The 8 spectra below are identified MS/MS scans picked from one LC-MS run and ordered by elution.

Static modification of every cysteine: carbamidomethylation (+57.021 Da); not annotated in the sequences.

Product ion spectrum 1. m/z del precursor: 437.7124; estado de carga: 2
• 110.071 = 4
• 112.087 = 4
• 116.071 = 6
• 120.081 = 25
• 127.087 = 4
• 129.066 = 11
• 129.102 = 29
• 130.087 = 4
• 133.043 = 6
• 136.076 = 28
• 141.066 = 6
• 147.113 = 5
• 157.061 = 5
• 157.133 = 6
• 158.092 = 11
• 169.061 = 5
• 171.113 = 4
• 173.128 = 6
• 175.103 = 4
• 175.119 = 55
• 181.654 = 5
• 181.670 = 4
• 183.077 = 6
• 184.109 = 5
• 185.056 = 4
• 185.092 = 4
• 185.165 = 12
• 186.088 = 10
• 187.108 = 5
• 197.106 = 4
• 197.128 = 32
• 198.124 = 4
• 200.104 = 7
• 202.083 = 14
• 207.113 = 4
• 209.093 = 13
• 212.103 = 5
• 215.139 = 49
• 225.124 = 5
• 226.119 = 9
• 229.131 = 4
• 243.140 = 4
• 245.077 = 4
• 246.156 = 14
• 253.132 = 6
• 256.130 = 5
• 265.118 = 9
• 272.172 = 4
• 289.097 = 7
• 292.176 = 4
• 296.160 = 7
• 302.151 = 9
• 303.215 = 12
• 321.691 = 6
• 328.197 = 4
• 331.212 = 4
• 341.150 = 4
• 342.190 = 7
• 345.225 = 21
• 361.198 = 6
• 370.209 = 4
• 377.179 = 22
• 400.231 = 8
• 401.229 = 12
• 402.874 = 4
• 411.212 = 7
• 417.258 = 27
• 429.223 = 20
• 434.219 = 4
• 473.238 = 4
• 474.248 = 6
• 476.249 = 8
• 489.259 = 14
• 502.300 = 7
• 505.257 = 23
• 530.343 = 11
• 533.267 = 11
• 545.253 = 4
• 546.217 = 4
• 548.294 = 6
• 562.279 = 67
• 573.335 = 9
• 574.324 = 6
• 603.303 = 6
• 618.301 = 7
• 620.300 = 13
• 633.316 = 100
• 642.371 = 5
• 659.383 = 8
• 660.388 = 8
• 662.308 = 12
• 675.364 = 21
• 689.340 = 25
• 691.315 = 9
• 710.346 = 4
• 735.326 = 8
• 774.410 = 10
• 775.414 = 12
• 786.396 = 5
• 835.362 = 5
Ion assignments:
y1 +R 175.119
y2 +W 361.198
y3 +Q 489.259
y4 +E 618.301
y5 +A 689.340
b2 +AN 186.088
b2-NH3 169.061
a2 158.092
a3 229.131
immonium R-NH3 112.087
Shortlist: {"ANAEQWR": 0.90}
Matched intensity: 13%
Observed mass: 873.410 Da
Looks chimeric with: RGQSFDSGVSDR (3+), giving b3 342.190, y3 377.179, b4 429.223, y4 476.249, y5 533.267, y6 620.300, b6 691.315, y7 735.326

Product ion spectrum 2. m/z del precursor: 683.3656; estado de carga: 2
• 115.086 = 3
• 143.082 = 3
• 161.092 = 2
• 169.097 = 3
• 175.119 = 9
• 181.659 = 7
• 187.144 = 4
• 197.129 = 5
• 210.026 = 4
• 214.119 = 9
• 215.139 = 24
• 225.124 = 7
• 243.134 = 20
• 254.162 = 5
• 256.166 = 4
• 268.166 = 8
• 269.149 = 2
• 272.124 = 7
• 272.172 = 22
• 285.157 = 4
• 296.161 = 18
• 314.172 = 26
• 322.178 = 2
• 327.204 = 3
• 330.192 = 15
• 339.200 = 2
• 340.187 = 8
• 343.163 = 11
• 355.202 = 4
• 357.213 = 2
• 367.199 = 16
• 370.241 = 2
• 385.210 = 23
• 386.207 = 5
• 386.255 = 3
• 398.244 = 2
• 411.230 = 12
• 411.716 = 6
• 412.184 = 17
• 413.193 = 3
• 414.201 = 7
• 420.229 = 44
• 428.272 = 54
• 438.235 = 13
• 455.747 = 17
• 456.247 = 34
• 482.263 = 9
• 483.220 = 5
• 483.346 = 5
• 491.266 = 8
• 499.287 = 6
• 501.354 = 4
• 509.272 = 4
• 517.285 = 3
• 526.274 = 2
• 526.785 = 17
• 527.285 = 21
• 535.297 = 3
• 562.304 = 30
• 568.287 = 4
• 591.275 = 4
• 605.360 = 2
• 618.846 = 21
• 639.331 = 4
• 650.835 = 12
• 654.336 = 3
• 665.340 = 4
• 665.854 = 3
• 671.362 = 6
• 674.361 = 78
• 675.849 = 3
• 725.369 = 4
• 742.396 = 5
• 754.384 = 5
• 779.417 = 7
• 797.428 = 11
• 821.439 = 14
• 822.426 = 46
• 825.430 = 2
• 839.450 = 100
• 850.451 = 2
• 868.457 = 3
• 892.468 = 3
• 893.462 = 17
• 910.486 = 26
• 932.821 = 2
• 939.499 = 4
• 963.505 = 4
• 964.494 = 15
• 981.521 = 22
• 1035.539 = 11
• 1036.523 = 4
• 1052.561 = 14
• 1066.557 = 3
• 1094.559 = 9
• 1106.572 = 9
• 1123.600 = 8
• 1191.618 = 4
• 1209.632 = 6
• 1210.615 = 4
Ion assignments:
y1 +R 175.119
y2 +P 272.172
y3 +R 428.272
y6 +GAD 671.362
y7 +A 742.396
y8 +P 839.450
y8++ 420.229
y9 +A 910.486
y9++ 455.747
y10 +A 981.521
y10++ 491.266
y11 +A 1052.561
y11++ 526.785
y12 +A 1123.600
y12++ 562.304
y13++ +L 618.846
b2 +EL 243.134
b3 +A 314.172
b4 +A 385.210
b5 +A 456.247
b6 +A 527.285
b12 1094.559
b13 +P 1191.618
y2-H2O 254.162
y4-NH3 526.274
y6-NH3 654.336
y7-NH3 725.369
y8-H2O 821.439
y8-NH3 822.426
y8-NH3++ 411.716
y9-H2O 892.468
y9-NH3 893.462
y10-NH3 964.494
y10-H2O++ 482.263
y11-NH3 1035.539
y12-NH3 1106.572
b2-H2O 225.124
b3-H2O 296.161
b4-H2O 367.199
b5-H2O 438.235
b6-H2O 509.272
a2 215.139
a4 357.213
a6 499.287
prec-H2O++ 674.361
int. AA-CO 115.086
int. AA 143.082
int. AP 169.097
int. AAA 214.119
int. LAA 256.166
int. AAAA 285.157
int. LAAA 327.204
int. PAGAD 412.184
int. PAGADR 568.287
Shortlist: {"ELAAAAPAGADRPR": 0.99}
Matched intensity: 80%
Observed mass: 1364.717 Da

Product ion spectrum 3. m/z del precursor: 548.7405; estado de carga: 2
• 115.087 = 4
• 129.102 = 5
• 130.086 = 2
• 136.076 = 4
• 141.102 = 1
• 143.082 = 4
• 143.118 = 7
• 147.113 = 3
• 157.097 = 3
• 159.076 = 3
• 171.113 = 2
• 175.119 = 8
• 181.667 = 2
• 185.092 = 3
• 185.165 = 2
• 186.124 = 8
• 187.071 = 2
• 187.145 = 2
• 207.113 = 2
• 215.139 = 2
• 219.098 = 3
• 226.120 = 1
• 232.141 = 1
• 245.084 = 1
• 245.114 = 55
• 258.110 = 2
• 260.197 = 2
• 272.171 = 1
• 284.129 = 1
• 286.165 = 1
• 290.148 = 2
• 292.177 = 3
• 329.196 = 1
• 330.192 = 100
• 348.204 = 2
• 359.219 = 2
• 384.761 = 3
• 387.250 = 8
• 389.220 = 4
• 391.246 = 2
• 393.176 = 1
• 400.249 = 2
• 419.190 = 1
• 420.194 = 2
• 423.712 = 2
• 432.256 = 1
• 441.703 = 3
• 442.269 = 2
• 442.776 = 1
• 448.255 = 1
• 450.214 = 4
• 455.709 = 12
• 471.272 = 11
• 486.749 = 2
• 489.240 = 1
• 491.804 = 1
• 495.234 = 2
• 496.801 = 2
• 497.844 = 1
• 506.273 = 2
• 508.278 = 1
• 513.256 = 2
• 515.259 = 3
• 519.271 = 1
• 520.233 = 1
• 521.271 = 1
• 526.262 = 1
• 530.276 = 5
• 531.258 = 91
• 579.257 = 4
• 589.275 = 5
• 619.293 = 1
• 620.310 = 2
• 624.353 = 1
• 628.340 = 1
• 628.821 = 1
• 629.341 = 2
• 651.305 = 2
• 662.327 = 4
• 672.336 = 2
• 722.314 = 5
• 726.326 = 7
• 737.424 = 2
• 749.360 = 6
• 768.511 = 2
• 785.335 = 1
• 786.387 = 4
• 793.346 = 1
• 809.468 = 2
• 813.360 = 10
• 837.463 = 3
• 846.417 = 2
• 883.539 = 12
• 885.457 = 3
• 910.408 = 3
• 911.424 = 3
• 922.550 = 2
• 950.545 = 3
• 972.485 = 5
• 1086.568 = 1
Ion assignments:
y1 +R 175.119
y2 +G 232.141
y4 +AM[Oxidation] 450.214
y5 +E 579.257
y6 +F 726.326
y7 +S 813.360
y8 +P 910.408
y8++ 455.709
b2 +DA 187.071
b3 +P 284.129
y5-CH4SO 515.259
y6-CH4SO 662.327
y7-CH4SO 749.360
y8-CH4SO 846.417
y8-CH4SO++ 423.712
a2 159.076
Shortlist: {"DAPSFEAM[Oxidation]GR": 0.90}
Matched intensity: 14%
Observed mass: 1095.466 Da

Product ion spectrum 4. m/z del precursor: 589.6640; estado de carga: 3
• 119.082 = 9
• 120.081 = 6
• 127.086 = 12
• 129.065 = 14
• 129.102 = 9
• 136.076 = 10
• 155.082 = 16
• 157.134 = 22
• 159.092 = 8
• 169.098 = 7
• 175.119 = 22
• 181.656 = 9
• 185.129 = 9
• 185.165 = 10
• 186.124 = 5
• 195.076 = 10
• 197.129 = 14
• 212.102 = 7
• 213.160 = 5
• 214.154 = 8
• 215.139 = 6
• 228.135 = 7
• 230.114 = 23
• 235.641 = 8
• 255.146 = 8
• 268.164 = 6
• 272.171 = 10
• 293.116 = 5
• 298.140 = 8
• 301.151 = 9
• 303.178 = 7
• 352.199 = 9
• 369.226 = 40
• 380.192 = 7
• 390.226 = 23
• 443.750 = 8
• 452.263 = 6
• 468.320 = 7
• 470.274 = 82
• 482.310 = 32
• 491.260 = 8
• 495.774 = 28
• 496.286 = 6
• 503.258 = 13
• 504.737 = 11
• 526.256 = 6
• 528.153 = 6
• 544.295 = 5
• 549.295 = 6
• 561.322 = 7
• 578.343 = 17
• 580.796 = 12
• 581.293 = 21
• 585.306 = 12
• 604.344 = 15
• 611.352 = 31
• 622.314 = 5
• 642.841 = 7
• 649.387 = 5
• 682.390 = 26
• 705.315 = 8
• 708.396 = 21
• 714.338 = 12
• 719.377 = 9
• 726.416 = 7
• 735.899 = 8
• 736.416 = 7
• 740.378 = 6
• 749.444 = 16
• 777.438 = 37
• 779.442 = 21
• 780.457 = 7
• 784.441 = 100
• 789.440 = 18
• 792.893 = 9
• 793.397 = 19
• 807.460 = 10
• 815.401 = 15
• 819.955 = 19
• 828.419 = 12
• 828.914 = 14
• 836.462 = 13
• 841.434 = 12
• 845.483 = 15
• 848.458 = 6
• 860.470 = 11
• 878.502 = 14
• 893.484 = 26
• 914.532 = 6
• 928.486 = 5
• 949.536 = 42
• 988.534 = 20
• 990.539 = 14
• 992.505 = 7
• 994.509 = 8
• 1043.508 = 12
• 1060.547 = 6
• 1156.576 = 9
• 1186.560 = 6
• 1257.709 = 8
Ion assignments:
y1 +R 175.119
y2 +P 272.171
y3 +P 369.226
y4 +L 482.310
y5 +E 611.352
y6 +A 682.390
y7 +P 779.442
y7++ 390.226
y8 +G 836.462
y9 +G 893.484
y10 +P 990.539
y10++ 495.774
y13 +PVA 1257.709
y16++ +PGR 784.441
y17++ +A 819.955
b2 +GA 129.065
b9 777.438
b12 +PGG 988.534
y2-NH3 255.146
y3-NH3 352.199
a9 749.444
int. PGG 212.102
int. PVA 268.164
int. PAE 298.140
int. PGGPA 380.192
int. PGRPVA 578.343
Shortlist: {"GAAPGRPVAPGGPAELPPR": 0.90}
Matched intensity: 41%
Observed mass: 1765.970 Da
Looks chimeric with: TQAAVFATELK (2+), giving b2 230.114, b3 301.151, y5 561.322, y6 708.396, y7 807.460, y8 878.502, y9 949.536

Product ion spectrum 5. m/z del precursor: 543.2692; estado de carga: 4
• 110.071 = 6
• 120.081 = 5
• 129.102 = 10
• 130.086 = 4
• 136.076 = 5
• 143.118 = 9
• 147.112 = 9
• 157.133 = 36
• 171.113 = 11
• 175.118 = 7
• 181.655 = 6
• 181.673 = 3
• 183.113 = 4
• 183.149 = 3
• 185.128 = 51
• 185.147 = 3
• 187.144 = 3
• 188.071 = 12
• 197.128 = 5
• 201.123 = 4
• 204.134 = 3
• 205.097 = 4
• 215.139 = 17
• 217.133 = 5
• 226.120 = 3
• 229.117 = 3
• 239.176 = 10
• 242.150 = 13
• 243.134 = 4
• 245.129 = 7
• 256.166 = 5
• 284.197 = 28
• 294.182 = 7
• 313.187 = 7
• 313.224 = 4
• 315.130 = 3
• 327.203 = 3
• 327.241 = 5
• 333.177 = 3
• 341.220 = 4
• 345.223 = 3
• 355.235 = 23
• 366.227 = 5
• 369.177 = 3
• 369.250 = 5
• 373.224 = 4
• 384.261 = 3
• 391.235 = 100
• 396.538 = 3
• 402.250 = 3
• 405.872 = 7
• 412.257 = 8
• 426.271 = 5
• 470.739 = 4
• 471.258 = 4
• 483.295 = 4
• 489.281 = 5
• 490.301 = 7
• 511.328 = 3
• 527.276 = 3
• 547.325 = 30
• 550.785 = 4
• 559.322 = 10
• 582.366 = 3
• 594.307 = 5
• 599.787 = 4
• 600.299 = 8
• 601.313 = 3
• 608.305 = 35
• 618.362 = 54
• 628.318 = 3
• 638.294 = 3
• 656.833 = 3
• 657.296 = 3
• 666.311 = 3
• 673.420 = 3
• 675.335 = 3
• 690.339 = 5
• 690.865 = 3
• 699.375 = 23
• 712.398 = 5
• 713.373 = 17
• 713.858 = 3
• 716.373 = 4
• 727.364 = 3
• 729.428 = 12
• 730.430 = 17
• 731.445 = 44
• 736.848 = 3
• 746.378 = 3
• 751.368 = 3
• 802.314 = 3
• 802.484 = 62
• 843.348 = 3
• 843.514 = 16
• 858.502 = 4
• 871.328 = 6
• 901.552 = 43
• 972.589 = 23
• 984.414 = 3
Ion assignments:
y1 +K 147.112
y3 +AD 333.177
y6 +EID 690.339
y8++ +HI 470.739
y9++ +L 527.276
y11++ +SD 628.318
b4 471.258
b5 +E 600.299
b6 +V 699.375
y1-H2O 129.102
y1-NH3 130.086
b2-NH3 226.120
immonium H 110.071
Shortlist: {"NKDLEVDTSDLHIEIDADK": 0.90}
Matched intensity: 8%
Observed mass: 2169.048 Da
Looks chimeric with: IAVAIAGVPFK (2+), giving b2 185.128, b3 284.197, y2 294.182, b4 355.235, y3 391.235, y4 490.301, y5 547.325, y6 618.362, y7 731.445, y8 802.484, y9 901.552, y10 972.589

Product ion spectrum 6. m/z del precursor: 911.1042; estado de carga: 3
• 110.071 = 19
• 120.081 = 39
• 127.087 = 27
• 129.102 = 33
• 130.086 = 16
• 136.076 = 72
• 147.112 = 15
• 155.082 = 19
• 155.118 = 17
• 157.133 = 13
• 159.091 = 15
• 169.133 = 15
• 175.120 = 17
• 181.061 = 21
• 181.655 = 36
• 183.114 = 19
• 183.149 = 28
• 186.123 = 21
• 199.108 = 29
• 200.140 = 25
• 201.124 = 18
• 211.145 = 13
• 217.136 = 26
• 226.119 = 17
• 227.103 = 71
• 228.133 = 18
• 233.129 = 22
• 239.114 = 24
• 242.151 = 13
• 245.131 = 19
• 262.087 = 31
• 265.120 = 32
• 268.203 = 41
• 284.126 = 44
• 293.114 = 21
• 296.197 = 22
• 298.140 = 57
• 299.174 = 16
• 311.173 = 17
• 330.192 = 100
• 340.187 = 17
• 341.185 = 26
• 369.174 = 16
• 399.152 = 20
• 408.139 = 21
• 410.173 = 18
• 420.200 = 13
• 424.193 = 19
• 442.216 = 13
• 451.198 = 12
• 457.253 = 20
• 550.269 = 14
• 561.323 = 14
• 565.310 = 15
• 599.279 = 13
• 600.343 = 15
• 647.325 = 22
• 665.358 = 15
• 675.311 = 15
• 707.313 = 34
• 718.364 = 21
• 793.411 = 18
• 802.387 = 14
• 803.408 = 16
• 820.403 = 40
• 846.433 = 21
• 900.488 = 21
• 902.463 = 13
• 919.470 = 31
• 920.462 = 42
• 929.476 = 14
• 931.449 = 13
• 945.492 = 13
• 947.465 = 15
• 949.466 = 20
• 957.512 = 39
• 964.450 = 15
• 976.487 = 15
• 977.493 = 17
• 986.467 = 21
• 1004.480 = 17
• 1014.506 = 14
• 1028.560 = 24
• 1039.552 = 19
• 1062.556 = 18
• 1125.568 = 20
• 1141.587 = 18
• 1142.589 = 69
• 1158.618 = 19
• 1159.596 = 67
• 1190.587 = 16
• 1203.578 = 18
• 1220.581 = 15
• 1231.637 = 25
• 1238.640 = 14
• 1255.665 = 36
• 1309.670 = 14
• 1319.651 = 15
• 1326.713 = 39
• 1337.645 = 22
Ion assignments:
y1 +K 147.112
y6 600.343
y9 +GSR 900.488
y10 +G 957.512
y11 +A 1028.560
y12 +N 1142.589
y13 +I 1255.665
y14 +A 1326.713
y20++ 1062.556
b2 +NM[Oxidation] 262.087
y1-H2O 129.102
y1-NH3 130.086
y2-H2O 186.123
y12-NH3 1125.568
y13-NH3 1238.640
y14-NH3 1309.670
immonium F 120.081
Shortlist: {"NM[Oxidation]M[Oxidation]QAFFFDLQAINAGGSRPEGIGK": 0.90}
Matched intensity: 19%
Observed mass: 2730.291 Da

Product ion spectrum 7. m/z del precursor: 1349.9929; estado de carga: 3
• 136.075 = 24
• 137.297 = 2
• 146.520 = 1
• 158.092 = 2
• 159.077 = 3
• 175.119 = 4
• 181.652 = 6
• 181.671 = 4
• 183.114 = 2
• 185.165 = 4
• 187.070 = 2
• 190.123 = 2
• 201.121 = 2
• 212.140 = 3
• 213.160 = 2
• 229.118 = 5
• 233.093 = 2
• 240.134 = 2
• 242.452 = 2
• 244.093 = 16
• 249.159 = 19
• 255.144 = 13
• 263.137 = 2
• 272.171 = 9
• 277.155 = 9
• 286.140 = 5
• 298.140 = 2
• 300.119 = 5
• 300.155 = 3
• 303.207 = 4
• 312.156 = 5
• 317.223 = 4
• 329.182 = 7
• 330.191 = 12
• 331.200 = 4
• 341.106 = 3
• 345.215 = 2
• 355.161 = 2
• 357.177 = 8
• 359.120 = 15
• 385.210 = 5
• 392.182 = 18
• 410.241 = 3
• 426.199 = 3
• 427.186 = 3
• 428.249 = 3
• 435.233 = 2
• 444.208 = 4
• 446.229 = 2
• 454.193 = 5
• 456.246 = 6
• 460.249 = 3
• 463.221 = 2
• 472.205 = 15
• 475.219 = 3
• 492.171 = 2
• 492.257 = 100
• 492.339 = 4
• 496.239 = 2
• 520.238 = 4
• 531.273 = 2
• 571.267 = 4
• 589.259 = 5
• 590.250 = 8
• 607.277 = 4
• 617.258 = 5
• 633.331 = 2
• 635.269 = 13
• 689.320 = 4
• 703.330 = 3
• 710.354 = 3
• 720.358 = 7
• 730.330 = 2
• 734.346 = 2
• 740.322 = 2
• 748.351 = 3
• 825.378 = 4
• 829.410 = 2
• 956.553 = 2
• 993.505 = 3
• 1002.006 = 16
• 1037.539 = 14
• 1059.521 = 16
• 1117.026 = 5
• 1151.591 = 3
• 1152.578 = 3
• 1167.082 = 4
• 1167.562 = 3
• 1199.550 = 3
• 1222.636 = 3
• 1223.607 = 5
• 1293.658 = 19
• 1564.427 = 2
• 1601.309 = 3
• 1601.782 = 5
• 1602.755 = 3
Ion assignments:
y1 +R 175.119
y2 +P 272.171
y3 +Y 435.233
y4 +G 492.257
y5 +D 607.277
y9 1037.539
y10 +N 1151.591
y12 +AA 1293.658
y18++ 1002.006
y19++ +D 1059.521
y20++ +D 1117.026
b2 +YL 277.155
b3 +D 392.182
b4 +A 463.221
b5 +G 520.238
b6 +D 635.269
b7 +L 748.351
y1-NH3 158.092
y2-NH3 255.144
y5-NH3 590.250
y15-H2O 1601.782
y15-NH3 1602.755
y18-NH3++ 993.505
b6-H2O 617.258
b8-H2O 829.410
a2 249.159
a7 720.358
int. DA-CO 159.077
int. LV-CO 185.165
int. DA 187.070
int. LD-CO 201.121
int. LV 213.160
int. LD 229.118
int. NE 244.093
int. GDL 286.140
int. PSD 300.119
int. LDA 300.155
int. LTN 329.182
int. PDAA 355.161
int. NEL 357.177
int. DAGD 359.120
int. GDLV 385.210
int. DLTN 444.208
int. NELV 456.246
immonium Y 136.075
Shortlist: {"YLDAGDLVPSDLTNELVDDRLNNPDAANGFILDGYPR": 0.99}
Matched intensity: 71%
Observed mass: 4046.957 Da

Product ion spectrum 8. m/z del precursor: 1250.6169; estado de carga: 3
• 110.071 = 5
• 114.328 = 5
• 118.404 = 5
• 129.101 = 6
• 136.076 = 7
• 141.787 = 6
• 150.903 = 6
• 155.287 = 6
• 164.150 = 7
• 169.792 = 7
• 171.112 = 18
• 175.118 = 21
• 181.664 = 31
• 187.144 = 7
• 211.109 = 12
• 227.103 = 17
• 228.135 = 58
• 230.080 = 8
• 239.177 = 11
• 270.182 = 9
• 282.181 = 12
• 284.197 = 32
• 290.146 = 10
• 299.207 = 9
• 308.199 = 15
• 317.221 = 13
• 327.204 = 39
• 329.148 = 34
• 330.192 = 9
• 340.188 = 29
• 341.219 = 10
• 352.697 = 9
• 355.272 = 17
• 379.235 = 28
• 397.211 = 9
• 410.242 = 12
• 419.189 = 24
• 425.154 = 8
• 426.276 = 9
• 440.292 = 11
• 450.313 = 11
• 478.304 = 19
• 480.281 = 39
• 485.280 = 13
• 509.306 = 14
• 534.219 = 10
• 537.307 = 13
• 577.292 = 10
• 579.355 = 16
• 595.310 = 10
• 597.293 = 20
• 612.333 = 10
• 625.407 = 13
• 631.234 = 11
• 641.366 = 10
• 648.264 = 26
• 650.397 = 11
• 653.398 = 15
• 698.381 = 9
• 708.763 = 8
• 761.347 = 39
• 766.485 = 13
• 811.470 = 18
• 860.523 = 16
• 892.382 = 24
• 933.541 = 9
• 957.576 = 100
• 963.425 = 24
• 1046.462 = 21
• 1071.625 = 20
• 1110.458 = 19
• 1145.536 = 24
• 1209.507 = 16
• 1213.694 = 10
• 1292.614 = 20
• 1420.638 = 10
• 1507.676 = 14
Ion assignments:
y1 +R 175.118
y2 +D 290.146
y3 +E 419.189
y4 +D 534.219
y5 +N 648.264
y6 +I 761.347
y7 +M 892.382
y8 +A 963.425
y9 +M[Oxidation] 1110.458
y10 +V 1209.507
b2 +VQ 228.135
b3 +V 327.204
b4 +L 440.292
b7 +GGV 653.398
b8 +L 766.485
y5-NH3 631.234
y9-CH4SO 1046.462
y10-CH4SO 1145.536
b2-NH3 211.109
b5-NH3 480.281
b6-NH3 537.307
a3 299.207
a7 625.407
int. VLG 270.182
int. AADA 329.148
int. PEL 340.188
int. QVL 341.219
int. PELAAD 597.293
Shortlist: {"VQVLGGVLTTPELAADAAATAQTSQFVM[Oxidation]AMINDEDR": 0.90}
Matched intensity: 46%
Observed mass: 3748.829 Da

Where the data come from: Species sampled: Mycobacterium tuberculosis H37Rv. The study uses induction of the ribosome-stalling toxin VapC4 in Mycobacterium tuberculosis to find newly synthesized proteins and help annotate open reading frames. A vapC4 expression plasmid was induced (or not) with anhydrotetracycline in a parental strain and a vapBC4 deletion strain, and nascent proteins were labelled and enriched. Peptides were produced with trypsin as the protease. Analysis was carried out on Orbitrap Eclipse.